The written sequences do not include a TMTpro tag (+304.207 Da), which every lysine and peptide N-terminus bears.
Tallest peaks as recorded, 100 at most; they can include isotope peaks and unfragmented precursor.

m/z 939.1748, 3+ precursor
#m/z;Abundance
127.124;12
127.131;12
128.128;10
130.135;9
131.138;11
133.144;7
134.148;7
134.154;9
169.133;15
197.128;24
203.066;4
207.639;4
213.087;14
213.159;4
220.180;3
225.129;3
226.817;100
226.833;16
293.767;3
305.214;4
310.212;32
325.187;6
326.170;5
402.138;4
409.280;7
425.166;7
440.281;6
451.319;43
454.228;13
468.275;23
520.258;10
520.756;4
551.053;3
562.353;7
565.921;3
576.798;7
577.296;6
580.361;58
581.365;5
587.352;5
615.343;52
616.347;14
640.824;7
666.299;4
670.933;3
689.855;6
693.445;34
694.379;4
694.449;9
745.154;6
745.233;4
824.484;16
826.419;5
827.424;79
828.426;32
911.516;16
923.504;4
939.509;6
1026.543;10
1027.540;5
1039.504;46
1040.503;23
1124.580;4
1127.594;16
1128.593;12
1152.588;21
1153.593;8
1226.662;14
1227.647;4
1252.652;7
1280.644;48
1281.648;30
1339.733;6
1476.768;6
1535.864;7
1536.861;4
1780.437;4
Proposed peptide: YFPDPDLQPVIVTDSMIEK
Confidence in the match: 0.99
Elemental formula: C117[13C]14H205N23[15N]4O38S | Mass error: +0.5 ppm | Intensity explained: 79% | Source protein: Aspartyl/glutamyl-tRNA(Asn/Gln) amidotransferase subunit B (gatB, P61341)
Peak identities:
127.124  tag reporter
127.131  tag reporter
128.128  tag reporter
130.135  tag reporter
131.138  tag reporter
133.144  tag reporter
134.148  tag reporter
134.154  tag reporter
169.133  internal PV-CO
197.128  internal PV
203.066  internal DS
213.087  internal PD
213.159  internal VI
305.214  cleaved tag
310.212  internal PVI
325.187  internal QPV
326.170  internal PDL
409.280  internal PVIV
425.166  internal PDPD
440.281  a1
451.319  y1
454.228  internal PDLQ
468.275  b1
562.353  y2-H2O
580.361  y2
581.365  y2 M+1
587.352  a2
615.343  b2
616.347  b2 M+1
693.445  y3
694.449  y3 M+1
824.484  y4
827.424  b4
828.426  b4 M+1
911.516  y5
1026.543  y6
1027.540  y6 M+1
1039.504  b6
1040.503  b6 M+1
1127.594  y7
1128.593  y7 M+1
1152.588  b7
1153.593  b7 M+1
1226.662  y8
1252.652  a8
1280.644  b8
1281.648  b8 M+1
1339.733  y9
1476.768  b10
1535.864  y11
1536.861  y11 M+1

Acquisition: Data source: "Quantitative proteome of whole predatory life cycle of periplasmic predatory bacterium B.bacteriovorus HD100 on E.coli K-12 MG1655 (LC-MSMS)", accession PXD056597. Origin (species): Bdellovibrio bacteriovorus HD100. Sample details: strain: HD100 and K-12 MG1655; material: cell pellet; genotype: wild type; medium: Ca/HEPES buffer. Proteolysis: trypsin. Mass spectrometer used: Orbitrap Fusion Lumos.